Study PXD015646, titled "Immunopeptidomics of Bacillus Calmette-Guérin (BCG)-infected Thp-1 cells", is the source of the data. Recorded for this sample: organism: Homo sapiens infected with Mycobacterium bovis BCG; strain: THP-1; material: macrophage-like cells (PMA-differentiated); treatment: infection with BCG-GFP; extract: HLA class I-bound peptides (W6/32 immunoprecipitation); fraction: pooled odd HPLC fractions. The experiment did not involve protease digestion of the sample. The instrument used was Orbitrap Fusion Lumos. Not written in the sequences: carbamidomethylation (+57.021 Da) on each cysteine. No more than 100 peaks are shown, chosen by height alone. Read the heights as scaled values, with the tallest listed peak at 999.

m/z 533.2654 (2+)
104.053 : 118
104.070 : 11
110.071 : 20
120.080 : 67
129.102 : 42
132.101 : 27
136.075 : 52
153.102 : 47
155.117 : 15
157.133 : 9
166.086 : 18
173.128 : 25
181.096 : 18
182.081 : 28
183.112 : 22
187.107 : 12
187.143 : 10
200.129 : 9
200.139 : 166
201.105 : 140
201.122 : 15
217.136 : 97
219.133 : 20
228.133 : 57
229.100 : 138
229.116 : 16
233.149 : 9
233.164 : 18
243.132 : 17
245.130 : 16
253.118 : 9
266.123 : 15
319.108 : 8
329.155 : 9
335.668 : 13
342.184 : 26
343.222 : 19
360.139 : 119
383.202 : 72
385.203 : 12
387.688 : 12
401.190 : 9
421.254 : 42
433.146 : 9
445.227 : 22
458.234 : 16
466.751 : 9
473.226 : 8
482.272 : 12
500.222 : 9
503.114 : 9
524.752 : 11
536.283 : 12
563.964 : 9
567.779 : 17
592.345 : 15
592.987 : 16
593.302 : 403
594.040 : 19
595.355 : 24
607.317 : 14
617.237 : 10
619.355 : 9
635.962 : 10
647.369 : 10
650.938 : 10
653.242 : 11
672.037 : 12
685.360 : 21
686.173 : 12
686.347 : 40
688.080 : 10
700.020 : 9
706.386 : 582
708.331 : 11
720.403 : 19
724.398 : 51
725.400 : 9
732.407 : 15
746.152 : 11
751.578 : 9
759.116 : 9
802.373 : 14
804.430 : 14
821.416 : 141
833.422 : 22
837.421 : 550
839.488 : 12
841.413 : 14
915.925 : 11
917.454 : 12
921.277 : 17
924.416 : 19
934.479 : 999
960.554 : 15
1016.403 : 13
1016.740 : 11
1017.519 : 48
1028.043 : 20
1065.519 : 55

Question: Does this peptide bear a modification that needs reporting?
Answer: No, none.

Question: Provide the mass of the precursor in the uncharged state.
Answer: Applying (m/z − 1.00728) × 2 yields 1064.516 Da.

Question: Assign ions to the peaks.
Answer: y(1) +F 166.086; y(3) +RV 421.254; y(4) +D 536.283; y(5) +G 593.302; y(6) +I 706.386; y(7) +M 837.421; y(8) +P 934.479; b(2) +MP 229.100; b(3) +M 360.139; b(4) +I 473.226; b(7)(2+) +GDR 401.190; y(8)-NH3 917.454; a(2) 201.105; a(4) 445.227; precursor-NH3(2+) 524.752; precursor 1065.519; int(MI-CO) 217.136; int(MI) 245.130; int(GDR) 329.155; int(PMI) 342.184; immonium M 104.053; immonium F 120.080

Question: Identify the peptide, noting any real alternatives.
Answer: MPMIGDRVF
Conf.: near certain, 99%

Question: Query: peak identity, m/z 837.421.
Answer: The peak at m/z 837.421 belongs to y(7), i.e. the last 7 residues (MIGDRVF), charge 1+.

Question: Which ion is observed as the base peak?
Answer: Assignment for m/z 934.479: y(8), i.e. the last 8 residues (PMIGDRVF), charge 1+.

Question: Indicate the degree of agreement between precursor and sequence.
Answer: That is an error of +1.4 ppm, since the calculated m/z is 533.2646.

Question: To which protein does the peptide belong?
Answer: Peptidyl-prolyl cis-trans isomerase FKBP4 (FKBP4, Q02790, Homo sapiens), residues 46 to 54.